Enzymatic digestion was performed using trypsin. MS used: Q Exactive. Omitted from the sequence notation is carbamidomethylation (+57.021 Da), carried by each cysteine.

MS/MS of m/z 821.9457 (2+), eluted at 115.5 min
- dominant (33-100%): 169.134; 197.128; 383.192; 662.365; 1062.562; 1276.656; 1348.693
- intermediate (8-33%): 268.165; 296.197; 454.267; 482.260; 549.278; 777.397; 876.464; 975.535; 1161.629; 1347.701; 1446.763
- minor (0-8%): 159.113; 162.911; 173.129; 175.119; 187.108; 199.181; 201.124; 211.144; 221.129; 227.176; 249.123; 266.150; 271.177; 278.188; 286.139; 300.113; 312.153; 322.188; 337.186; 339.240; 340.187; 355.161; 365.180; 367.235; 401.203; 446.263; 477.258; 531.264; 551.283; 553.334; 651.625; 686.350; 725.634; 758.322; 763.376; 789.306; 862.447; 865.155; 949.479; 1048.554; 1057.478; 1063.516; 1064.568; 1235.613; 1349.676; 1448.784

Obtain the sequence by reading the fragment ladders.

The precursor is at m/z 821.9457, its charge is 2+, and its neutral mass is 1641.877 Da.

y series (read from the C-terminus; start 19.018, water plus a proton):
y(n) 549.278: +530.260 = an unresolved gap
y(n) 662.365: +113.087 = L/I
y(n) 777.397: +115.032 = D
y(n) 876.464: +99.067 = V
y(n) 975.535: +99.071 = V
y(n) 1062.562: +87.027 = S
y(n) 1161.629: +99.067 = V
y(n) 1276.656: +115.027 = D
y(n) 1347.701: +71.045 = A
y(n) 1446.763: +99.062 = V
What is left from the last y ion to MH+: 196.12 = a gap consistent with P + V

Start at 1.007 (a proton) and follow the b series from the N-terminus:
b2 197.128: +196.121 = a gap consistent with P + V
b3 296.197: +99.069 = V
b4 367.235: +71.038 = A
b5 482.260: +115.025 = D

What the steps support is (196.121 Da)VADVSVVDL(530.260 Da); they leave the rest open. Mass does not tell L from I, so L stands for either.

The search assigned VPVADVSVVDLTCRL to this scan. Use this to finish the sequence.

196.121 = VP (calculated 196.121)
530.260 = TC[+57.0215]RL (calculated 530.264)
The peptide's calculated mass is 1641.876 Da.

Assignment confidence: almost certain
Identified fragments: 1062.562: y(9), 197.128: b(2), 662.365: y(5), 169.134: a(2), 383.192: int(PVAD), 1276.656: y(11), 1348.693: y(12) isotope, 1347.701: y(12), 1161.629: y(10), 482.260: b(5), 777.397: y(6), 268.165: int(PVA), 975.535: y(8), 876.464: y(7), 1446.763: y(13), 549.278: y(4), 454.267: a(5), 296.197: b(3), 286.139: int(VAD), 367.235: b(4), 187.108: int(VS), 159.113: int(VS-CO), 339.240: a(4), 401.203: int(DVSV), 278.188: b(3)-H2O, 271.177: y(2)-NH3